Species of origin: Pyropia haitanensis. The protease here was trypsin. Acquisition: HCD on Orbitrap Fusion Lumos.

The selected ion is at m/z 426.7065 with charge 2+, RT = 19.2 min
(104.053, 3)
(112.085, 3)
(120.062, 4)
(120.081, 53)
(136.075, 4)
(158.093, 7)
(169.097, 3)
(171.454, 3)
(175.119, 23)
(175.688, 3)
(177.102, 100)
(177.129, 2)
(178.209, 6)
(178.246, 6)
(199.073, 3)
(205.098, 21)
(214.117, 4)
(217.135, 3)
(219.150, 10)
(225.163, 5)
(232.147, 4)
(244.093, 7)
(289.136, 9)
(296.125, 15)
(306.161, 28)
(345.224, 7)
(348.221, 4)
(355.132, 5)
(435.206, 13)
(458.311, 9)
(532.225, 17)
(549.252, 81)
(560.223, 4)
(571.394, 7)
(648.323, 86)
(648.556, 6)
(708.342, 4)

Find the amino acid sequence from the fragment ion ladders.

Precursor (2+) at m/z 426.7065: neutral mass 851.398 Da.

y series, reading in from the C-terminus, initial value water plus a proton (19.018):
y1 175.119: +156.101 = R
y2 306.161: +131.042 = M
y3 435.206: +129.045 = E
y4 549.252: +114.046 = N
y5 648.323: +99.071 = V
End of the y ladder to MH+: 204.08 = a gap that could be F + G

So far the sequence reads [204.08]VNEMR, with masses in place of the unread parts.

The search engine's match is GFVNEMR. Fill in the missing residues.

- GF: calculated 204.090, observed 204.08
Whole peptide: calculated 851.396 Da, measured 851.398.

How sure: 0.99
Labelled peaks:
mz,ion
177.102,a2
648.323,y5
549.252,y4
120.081,immonium F
306.161,y2
175.119,y1
205.098,b2
532.225,y4-NH3
435.206,y3
289.136,y2-NH3
158.093,y1-NH3
244.093,int NE
104.053,immonium M